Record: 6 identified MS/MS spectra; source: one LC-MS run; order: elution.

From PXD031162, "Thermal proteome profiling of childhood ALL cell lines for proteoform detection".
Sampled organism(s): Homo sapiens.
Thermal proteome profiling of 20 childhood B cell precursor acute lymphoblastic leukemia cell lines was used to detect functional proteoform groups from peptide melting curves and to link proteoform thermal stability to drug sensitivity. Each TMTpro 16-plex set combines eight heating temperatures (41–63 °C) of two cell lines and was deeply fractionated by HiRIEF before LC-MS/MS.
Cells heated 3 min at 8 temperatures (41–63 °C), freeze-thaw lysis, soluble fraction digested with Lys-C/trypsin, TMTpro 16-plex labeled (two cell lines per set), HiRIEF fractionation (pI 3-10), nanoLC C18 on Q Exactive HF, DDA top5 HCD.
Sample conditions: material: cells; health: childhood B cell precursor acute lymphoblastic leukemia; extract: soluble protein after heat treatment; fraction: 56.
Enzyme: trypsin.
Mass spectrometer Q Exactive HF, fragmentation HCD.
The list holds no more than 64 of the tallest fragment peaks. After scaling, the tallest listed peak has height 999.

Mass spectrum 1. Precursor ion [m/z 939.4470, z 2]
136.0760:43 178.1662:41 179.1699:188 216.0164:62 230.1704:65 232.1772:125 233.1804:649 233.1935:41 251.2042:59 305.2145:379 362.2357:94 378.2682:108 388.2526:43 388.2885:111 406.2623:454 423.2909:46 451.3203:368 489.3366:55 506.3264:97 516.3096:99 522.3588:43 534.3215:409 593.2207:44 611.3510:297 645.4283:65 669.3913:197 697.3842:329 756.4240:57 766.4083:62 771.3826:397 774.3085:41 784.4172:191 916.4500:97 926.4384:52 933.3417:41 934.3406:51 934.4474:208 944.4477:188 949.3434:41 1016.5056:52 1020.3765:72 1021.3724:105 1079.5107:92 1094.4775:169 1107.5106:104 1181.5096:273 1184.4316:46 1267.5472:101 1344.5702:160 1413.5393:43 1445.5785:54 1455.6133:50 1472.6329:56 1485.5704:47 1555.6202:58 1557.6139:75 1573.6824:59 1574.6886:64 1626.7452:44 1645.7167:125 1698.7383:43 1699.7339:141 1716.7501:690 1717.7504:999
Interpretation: [TMTpro]-TQYSC[Carbamidomethyl]YC[Carbamidomethyl]C[Carbamidomethyl]K[TMTpro] 0.99
Molecular formula: C67[13C]14H126N16[15N]4O24S3; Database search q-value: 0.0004
Annotated peaks:
- imm Y, 136.0760
- cleaved tag, 305.2145
- a1, 378.2682
- b1, 406.2623
- y1, 451.3203
- a2, 506.3264
- b2-H2O, 516.3096
- b2, 534.3215
- y2, 611.3510
- a3, 669.3913
- b3, 697.3842
- a4, 756.4240
- b4-H2O, 766.4083
- y3, 771.3826
- b4, 784.4172
- a5, 916.4500
- b5-H2O, 926.4384
- y4, 934.4474
- b5, 944.4477
- a6, 1079.5107
- y5, 1094.4775
- b6, 1107.5106
- y6, 1181.5096
- b7, 1267.5472
- y7, 1344.5702
- y8-NH3, 1455.6133
- y8, 1472.6329

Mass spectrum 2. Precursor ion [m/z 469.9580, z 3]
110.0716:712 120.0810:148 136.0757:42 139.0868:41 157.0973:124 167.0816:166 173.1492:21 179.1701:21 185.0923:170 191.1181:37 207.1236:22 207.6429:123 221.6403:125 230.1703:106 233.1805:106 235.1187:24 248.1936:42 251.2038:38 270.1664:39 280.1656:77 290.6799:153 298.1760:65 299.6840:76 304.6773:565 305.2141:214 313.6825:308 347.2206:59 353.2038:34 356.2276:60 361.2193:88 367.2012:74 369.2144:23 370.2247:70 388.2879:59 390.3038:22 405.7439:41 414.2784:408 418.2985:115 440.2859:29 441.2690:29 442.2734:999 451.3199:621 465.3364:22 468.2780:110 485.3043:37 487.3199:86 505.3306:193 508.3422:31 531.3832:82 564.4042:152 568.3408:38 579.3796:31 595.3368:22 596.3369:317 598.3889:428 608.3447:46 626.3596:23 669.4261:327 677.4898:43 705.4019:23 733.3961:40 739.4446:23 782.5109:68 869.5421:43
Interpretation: [TMTpro]-HPSLAFK[TMTpro] 0.99
Molecular formula: C54[13C]14H108N12[15N]4O15; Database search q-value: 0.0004
Annotated peaks:
- imm H, 110.0716
- imm F, 120.0810
- internal PS-CO, 157.0973
- internal PS-H2O, 167.0816
- internal PS, 185.0923
- b1(2+), 221.6403
- b2(2+), 270.1664
- internal PSL-H2O, 280.1656
- internal PSL, 298.1760
- b3-H2O(2+), 304.6773
- cleaved tag, 305.2141
- b3(2+), 313.6825
- b4-H2O(2+), 361.2193
- internal PSLA, 369.2144
- b4(2+), 370.2247
- b5(2+), 405.7439
- a1, 414.2784
- b1, 442.2734
- y1, 451.3199
- y2, 598.3889
- b3-H2O, 608.3447
- b3, 626.3596
- y3, 669.4261
- b4, 739.4446
- y4, 782.5109
- y5, 869.5421

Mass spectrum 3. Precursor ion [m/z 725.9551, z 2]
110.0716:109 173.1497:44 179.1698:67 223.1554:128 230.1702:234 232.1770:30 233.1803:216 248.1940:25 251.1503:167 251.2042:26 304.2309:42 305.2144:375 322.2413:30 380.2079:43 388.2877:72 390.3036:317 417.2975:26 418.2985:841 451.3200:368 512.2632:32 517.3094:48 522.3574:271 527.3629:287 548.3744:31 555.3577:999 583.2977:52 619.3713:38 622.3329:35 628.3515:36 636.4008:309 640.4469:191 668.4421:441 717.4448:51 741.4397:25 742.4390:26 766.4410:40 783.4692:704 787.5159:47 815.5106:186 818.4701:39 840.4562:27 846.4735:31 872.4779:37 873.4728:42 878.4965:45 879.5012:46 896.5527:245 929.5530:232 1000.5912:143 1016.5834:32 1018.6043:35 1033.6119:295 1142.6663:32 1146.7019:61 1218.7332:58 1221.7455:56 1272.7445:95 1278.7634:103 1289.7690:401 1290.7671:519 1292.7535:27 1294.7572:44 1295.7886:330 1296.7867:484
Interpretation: [TMTpro]-LHIFNAK[TMTpro] 0.99
Molecular formula: C56[13C]14H113N13[15N]4O15; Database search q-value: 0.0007
Annotated peaks:
- imm H, 110.0716
- internal HI-CO, 223.1554
- internal HI, 251.1503
- cleaved tag, 305.2144
- a1, 390.3036
- b1, 418.2985
- y1, 451.3200
- internal HIFN, 512.2632
- y6(2+), 517.3094
- y2, 522.3574
- a2, 527.3629
- b2, 555.3577
- y3-NH3, 619.3713
- y3, 636.4008
- a3, 640.4469
- b3, 668.4421
- precursor-NH3(2+), 717.4448
- y4-NH3, 766.4410
- y4, 783.4692
- a4, 787.5159
- b4, 815.5106
- y5, 896.5527
- b5, 929.5530
- b6, 1000.5912
- y6-NH3, 1016.5834
- y6, 1033.6119

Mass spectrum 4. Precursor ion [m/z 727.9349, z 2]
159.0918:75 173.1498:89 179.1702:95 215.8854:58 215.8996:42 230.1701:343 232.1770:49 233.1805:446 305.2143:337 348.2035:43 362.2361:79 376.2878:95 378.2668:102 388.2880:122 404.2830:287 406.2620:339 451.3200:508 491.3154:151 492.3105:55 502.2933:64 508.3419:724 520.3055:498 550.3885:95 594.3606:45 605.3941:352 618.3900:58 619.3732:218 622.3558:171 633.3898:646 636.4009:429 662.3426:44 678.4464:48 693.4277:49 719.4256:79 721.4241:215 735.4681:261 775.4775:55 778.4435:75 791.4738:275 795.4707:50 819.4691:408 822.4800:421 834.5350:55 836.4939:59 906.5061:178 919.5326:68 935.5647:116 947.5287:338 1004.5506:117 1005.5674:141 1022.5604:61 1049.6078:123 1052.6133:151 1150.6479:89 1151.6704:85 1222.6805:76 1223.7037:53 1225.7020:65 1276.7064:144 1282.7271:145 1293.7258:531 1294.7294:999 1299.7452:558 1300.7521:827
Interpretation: [TMTpro]-TNLWQGK[TMTpro] 0.99
Molecular formula: C54[13C]14H109N13[15N]4O17; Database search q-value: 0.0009
Annotated peaks:
- imm W, 159.0918
- cleaved tag, 305.2143
- a1, 378.2668
- b1, 406.2620
- y1, 451.3200
- y2-NH3, 491.3154
- a2, 492.3105
- b2-H2O, 502.2933
- y2, 508.3419
- b2, 520.3055
- a3, 605.3941
- y3-H2O, 618.3900
- y3-NH3, 619.3732
- b3, 633.3898
- y3, 636.4009
- precursor-NH3(2+), 719.4256
- a4, 791.4738
- b4, 819.4691
- y4, 822.4800
- a5, 919.5326
- y5, 935.5647
- b5, 947.5287
- b6, 1004.5506
- y6, 1049.6078
Likely also present: [TMTpro]-VSMVGQVK[TMTpro]/2 at m/z 728.45, with y2 550.3885, b3 622.3558, y3 678.4464, b4 721.4241, y4 735.4681, b5 778.4435, y5 834.5350, b6 906.5061, b7 1005.5674, y7 1052.6133

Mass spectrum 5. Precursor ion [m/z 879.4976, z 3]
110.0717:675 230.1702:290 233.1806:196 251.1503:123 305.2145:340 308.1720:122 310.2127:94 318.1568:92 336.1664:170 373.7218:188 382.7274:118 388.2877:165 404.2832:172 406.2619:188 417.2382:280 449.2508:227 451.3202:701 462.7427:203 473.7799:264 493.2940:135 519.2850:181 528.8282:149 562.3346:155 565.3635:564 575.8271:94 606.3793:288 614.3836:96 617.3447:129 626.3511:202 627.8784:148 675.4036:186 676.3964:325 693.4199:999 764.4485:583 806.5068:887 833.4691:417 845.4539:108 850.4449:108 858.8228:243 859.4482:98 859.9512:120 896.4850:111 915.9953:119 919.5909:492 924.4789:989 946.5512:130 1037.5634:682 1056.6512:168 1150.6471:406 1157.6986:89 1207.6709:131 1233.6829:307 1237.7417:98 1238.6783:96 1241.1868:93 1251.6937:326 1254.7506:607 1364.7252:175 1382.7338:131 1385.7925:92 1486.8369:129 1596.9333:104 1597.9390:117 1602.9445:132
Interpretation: [TMTpro]-TSLSAC[Carbamidomethyl]IITMPTHLIQNK[TMTpro] 0.99
Molecular formula: C103[13C]14H200N26[15N]4O33S2; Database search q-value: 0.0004
Annotated peaks:
- imm H, 110.0717
- internal HL, 251.1503
- cleaved tag, 305.2145
- internal PTH-H2O, 318.1568
- internal PTH, 336.1664
- b1, 406.2619
- internal PTHL, 449.2508
- y1, 451.3202
- b2, 493.2940
- y6(2+), 528.8282
- internal PTHLI, 562.3346
- y2, 565.3635
- b3, 606.3793
- y8(2+), 627.8784
- b4-H2O, 675.4036
- y3-NH3, 676.3964
- b5, 764.4485
- y4, 806.5068
- b13-H2O(2+), 850.4449
- b13(2+), 859.4482
- b13(2+) iso1, 859.9512
- a6, 896.4850
- b14(2+), 915.9953
- y5, 919.5909
- b6, 924.4789
- b7, 1037.5634
- y6, 1056.6512
- b8, 1150.6471
- y7, 1157.6986
- b9-H2O, 1233.6829
- b9, 1251.6937
- y8, 1254.7506
- b10-H2O, 1364.7252
- b10, 1382.7338
- y9, 1385.7925
- y10, 1486.8369

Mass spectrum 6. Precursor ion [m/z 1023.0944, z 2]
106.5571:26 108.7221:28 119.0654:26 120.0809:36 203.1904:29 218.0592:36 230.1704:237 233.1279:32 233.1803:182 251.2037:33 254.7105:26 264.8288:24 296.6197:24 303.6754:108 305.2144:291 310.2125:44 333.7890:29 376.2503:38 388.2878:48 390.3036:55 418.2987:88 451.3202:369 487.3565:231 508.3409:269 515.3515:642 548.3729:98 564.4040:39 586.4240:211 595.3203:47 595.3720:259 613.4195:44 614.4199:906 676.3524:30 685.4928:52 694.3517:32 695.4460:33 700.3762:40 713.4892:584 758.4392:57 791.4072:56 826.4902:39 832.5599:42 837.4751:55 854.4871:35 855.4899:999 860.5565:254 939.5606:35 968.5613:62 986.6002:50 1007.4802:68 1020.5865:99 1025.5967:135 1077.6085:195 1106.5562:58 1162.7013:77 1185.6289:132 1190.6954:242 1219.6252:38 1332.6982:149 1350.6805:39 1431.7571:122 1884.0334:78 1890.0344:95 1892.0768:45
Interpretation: [TMTpro]-PLVVFC[Carbamidomethyl]GLPYSGK[TMTpro] 0.99
Molecular formula: C84[13C]14H155N17[15N]4O23S; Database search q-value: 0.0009
Annotated peaks:
- imm F, 120.0809
- internal C[Carbamidomethyl]G, 218.0592
- cleaved tag, 305.2144
- y1, 451.3202
- a2, 487.3565
- y2, 508.3409
- b2, 515.3515
- a3, 586.4240
- y3, 595.3720
- b3, 614.4199
- a4, 685.4928
- b4, 713.4892
- y4, 758.4392
- a5, 832.5599
- y5-H2O, 837.4751
- y5, 855.4899
- b5, 860.5565
- b6, 1020.5865
- y7, 1025.5967
- b7, 1077.6085
- a8, 1162.7013
- y8, 1185.6289
- b8, 1190.6954
- y9, 1332.6982
- y10, 1431.7571